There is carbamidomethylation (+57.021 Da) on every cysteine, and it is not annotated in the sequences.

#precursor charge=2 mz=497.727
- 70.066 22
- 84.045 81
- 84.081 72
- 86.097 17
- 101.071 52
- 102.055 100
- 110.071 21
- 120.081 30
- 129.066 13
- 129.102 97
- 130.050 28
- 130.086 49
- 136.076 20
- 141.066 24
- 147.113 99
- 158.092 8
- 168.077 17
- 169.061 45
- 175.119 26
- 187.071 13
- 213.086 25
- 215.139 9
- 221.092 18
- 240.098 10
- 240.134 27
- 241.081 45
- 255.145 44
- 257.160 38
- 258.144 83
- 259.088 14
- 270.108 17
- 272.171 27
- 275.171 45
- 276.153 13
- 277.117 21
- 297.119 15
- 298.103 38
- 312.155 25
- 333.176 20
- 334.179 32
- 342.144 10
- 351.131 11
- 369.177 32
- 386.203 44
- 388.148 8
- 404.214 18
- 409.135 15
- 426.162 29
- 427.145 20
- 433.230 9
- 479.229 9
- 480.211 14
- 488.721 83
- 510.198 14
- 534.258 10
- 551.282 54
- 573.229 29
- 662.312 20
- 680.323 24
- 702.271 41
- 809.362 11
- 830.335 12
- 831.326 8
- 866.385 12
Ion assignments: y1 +K (147.113) | y2 +Q (275.171) | y3 +E (404.214) | y4 +F (551.282) | y5 +E (680.323) | y6 +E (809.362) | y7 +G (866.385) | y1-H2O (129.102) | y1-NH3 (130.086) | y2-H2O (257.160) | y2-NH3 (258.144) | y3-H2O (386.203) | y4-NH3 (534.258) | y5-H2O (662.312) | b2-H2O (168.077) | b2-NH3 (169.061) | b3-H2O (297.119) | b3-NH3 (298.103) | b4-H2O (426.162) | b4-NH3 (427.145) | b5-H2O (573.229) | b6-H2O (702.271) | b7-H2O (830.335) | a1 (101.071) | a2 (158.092) | precursor-H2O^2 (488.721) | int(GE) (187.071) | int(EF) (277.117) | immonium E-H2O (84.045) | immonium K-NH3 (84.081) | immonium E (102.055) | immonium F (120.081)
Peptide: QGEEFEQK (prob. 99%)
PTMs: none
Chemical formula: C42H63N11O17
Monoisotopic mass: 993.4403 Da
Explained intensity: 68%
Bond coverage: 7 of 7
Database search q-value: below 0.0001
Protein match: Adenylate kinase isoenzyme 1 (Ak1, Q9R0Y5)
Position in protein: 101-108
Observed mass: 993.439 Da
Residues whose order the peaks leave open: none

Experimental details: Biological source: Mus musculus. Whole brain lysed in RIPA, reduced, alkylated, chloroform/methanol precipitated, LysC/trypsin digested, C18 desalted; nanoLC (nanoACQUITY C18, 180 min gradient) on Q Exactive Plus, data-dependent top-20 HCD, label-free quantification. Sample conditions: material: whole brain; genotype: microglia-specific Grb2 knockout (Cx3cr1-Cre Grb2 fl/fl); health: hydrocephalus. For digestion, trypsin was used. Tandem mass spectra were obtained on Q Exactive Plus by means of HCD fragmentation.